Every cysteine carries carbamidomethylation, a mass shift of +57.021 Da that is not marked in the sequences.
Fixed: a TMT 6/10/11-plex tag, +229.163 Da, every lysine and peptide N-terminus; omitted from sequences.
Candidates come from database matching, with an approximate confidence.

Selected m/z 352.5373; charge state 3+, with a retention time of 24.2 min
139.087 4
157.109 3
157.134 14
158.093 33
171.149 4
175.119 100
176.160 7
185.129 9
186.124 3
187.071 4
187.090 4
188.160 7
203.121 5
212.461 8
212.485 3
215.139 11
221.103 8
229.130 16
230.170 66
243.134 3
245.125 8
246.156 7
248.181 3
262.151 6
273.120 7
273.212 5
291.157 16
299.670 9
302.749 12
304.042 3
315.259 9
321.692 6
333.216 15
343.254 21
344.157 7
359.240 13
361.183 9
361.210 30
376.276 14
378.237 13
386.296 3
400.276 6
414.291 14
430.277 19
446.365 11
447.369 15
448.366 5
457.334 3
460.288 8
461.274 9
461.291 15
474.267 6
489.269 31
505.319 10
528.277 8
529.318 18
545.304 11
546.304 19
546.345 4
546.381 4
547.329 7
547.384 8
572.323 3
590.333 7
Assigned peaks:
| m/z | ion |
|---|---|
| 175.119 | y1 |
| 246.156 | y2 |
| 359.240 | y3 |
| 430.277 | y4 |
| 361.210 | b1 |
| 489.269 | b2 |
| 157.109 | y1-H2O |
| 158.093 | y1-NH3 |
| 229.130 | y2-NH3 |
| 333.216 | a1 |
| 461.274 | a2 |
| 230.170 | intact tag |
Peptide matches:
1. MQHAIAR (0.99)
Calculated monoisotopic mass: 1054.5909 Da
Precursor error: -0.8 ppm
Cleavages seen: 6 of 6
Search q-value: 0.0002
Order taken from the database: none

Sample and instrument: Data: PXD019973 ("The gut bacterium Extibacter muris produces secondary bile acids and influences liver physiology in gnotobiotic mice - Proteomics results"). Species sampled: Mus musculus. Recorded for this sample: material: liver. The proteins were cleaved with trypsin. MS instrument: Q Exactive HF.